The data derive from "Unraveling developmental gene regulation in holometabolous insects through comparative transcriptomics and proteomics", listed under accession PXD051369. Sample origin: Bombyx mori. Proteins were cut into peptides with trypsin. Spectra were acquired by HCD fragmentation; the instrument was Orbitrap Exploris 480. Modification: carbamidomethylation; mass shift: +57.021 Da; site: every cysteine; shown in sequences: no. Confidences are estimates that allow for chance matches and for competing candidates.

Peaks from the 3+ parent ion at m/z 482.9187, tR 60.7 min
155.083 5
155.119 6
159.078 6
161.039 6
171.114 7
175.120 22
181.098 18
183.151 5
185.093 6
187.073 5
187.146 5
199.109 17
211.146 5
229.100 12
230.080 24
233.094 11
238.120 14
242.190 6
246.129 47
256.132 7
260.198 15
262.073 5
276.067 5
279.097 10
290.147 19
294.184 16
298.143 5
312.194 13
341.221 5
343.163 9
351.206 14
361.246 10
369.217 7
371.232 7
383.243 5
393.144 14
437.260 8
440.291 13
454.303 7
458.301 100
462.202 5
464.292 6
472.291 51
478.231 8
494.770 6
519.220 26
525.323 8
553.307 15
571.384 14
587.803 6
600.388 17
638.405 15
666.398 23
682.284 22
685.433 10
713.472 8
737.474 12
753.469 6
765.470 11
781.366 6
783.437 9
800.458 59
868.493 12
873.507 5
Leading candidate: ERPGLIVYGGDDR
Confidence: very strong
Close rivals: none
Molecular formula: C62H99N19O21
Theoretical neutral mass: 1445.7263 Da
Precursor error: +5.5 ppm
Explained intensity: 19%
Cleavages seen: 7 of 12
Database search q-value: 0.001
Precursor neutral mass: 1445.734 Da
Peak identities:
155.083 5 unknown
155.119 6 unknown
159.078 6 unknown
161.039 6 unknown
171.114 7 unknown
175.120 22 y1
181.098 18 unknown
183.151 5 unknown
185.093 6 unknown
187.073 5 unknown
187.146 5 unknown
199.109 17 unknown
211.146 5 unknown
229.100 12 unknown
230.080 24 unknown
233.094 11 unknown
238.120 14 unknown
242.190 6 unknown
246.129 47 unknown
256.132 7 unknown
260.198 15 unknown
262.073 5 unknown
276.067 5 unknown
279.097 10 unknown
290.147 19 y2
294.184 16 unknown
298.143 5 unknown
312.194 13 unknown
341.221 5 unknown
343.163 9 unknown
351.206 14 unknown
361.246 10 unknown
369.217 7 unknown
371.232 7 unknown
383.243 5 unknown
393.144 14 unknown
437.260 8 unknown
440.291 13 unknown
454.303 7 unknown
458.301 100 unknown
462.202 5 y4
464.292 6 unknown
472.291 51 unknown
478.231 8 unknown
494.770 6 unknown
519.220 26 y5
525.323 8 unknown
553.307 15 b5
571.384 14 unknown
587.803 6 unknown
600.388 17 unknown
638.405 15 a6
666.398 23 b6
682.284 22 y6
685.433 10 unknown
713.472 8 unknown
737.474 12 a7
753.469 6 unknown
765.470 11 b7
781.366 6 unknown
783.437 9 unknown
800.458 59 unknown
868.493 12 unknown
873.507 5 unknown